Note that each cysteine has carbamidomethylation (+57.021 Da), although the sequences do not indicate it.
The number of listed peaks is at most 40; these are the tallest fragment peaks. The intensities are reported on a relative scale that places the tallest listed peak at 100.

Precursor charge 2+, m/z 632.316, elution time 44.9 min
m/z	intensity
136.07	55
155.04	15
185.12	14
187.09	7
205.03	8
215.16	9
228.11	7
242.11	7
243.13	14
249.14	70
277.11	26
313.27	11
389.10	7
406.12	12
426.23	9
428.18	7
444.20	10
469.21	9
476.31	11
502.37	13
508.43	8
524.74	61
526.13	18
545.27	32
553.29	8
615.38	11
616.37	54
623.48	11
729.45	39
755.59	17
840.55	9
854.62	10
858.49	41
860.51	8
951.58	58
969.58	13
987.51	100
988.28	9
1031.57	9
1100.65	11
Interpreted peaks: 185.12 -> y1 +R[Label:13C(6)15N(4)] | 444.20 -> y3 +QM | 545.27 -> y4 +T | 616.37 -> y5 +A | 729.45 -> y6 +I | 858.49 -> y7 +E | 987.51 -> y8 +E | 1100.65 -> y9 +L | 277.11 -> b2 +YL | 406.12 -> b3 +E | 426.23 -> y3-H2O | 969.58 -> y8-H2O | 389.10 -> b3-NH3 | 249.14 -> a2 | 623.48 -> p-H2O++
Candidate peptides:
  YLEEIATQMR[Label:13C(6)15N(4)] (0.99)
Modifications: a heavy SILAC label on R10 | Elemental formula: C48[13C]6H88N10[15N]4O18S | Calculated monoisotopic mass: 1262.6204 Da | Intensity explained: 53% | Bonds covered: 8 of 9 | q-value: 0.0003 | Protein: ATP-dependent 6-phosphofructokinase, platelet type (PFKP, Q01813) | Location: 487-496 | Species: Homo sapiens | Neutral mass: 1262.617 Da

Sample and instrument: Sample species: Homo sapiens. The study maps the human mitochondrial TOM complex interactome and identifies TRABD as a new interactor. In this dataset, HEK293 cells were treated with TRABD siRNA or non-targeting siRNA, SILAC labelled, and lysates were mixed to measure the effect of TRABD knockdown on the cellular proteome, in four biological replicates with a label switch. Conditions of this sample: strain: HEK293 Flp-In T-REx; material: whole cell lysate; medium: SILAC DMEM high glucose with 10% dialyzed FBS; time: 72 h after siRNA transfection; silac mix: TRABD siRNA versus non-targeting siRNA. Proteolytic enzyme: trypsin. The spectra come from Orbitrap Ascend, and fragmentation was by HCD. Fragment m/z values are accurate only to about 0.5.